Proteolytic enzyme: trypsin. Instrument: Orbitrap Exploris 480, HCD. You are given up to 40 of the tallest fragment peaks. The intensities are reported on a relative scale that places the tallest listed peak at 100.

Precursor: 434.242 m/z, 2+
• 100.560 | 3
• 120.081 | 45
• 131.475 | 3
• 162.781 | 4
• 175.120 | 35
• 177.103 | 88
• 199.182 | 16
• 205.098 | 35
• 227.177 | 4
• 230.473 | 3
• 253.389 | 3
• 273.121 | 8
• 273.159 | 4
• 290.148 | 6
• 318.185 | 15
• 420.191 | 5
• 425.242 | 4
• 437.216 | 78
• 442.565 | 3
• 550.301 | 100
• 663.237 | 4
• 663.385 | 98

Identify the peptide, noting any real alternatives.
GFLIFDR
Assignment confidence: confident

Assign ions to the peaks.
immonium F = 120.08, y1+ = 175.12, a2+ = 177.10, LI-CO internal = 199.18, b2+ = 205.10, LI internal = 227.18, y2-NH3+ = 273.12, y2+ = 290.15, b3+ = 318.19, y3-NH3+ = 420.19, y3+ = 437.22, y4+ = 550.30, y5+ = 663.39

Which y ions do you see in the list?
y1, y2, y3, y4 and y5.